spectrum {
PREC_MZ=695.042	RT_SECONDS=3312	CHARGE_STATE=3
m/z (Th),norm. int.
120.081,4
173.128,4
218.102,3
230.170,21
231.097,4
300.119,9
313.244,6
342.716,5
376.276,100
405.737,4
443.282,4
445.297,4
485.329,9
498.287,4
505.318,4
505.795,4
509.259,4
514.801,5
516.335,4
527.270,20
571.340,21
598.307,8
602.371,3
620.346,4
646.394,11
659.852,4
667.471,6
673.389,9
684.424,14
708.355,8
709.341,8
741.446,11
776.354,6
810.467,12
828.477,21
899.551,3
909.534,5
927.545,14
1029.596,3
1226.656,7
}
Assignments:
y1 +K(tmt): 376.276
y2 +C(triox): 527.270
y3 +A: 598.307
b2 +(tmt)-VN: 443.282
b3 +Q: 571.340
b4 +I: 684.424
b5 +G: 741.446
b6 +S: 828.477
b7 +V: 927.545
y2-H2O: 509.259
y4-H2O: 708.355
y4-NH3: 709.341
b6-H2O: 810.467
b7-H2O: 909.534
b10-H2O: 1226.656
a7: 899.551
internal-TE: 231.097
tag ion: 230.170
Suggested sequence: (tmt)-VNQIGSVTESLQAC(triox)K(tmt)
ID confidence: tentative, 45%
Alternative assignments: (tmt)-VNQIGSVTESIQAC(triox)K(tmt) [tentative, 45%]
Measured neutral mass: 2082.104 Da

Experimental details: Species: Mus musculus. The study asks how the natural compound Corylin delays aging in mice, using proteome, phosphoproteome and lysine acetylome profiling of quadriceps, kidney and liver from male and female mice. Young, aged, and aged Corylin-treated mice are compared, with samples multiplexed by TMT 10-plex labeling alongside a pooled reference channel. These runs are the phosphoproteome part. Recorded for this sample: strain: C57BL/6J; material: quadriceps muscle; extract: TiO2 phosphopeptide enrichment (acetyl-lysine flow-through); sex: male; mixed groups: young, aged, aged + Corylin, pooled reference. Cleaved with trypsin. MS instrument: Orbitrap Fusion Lumos.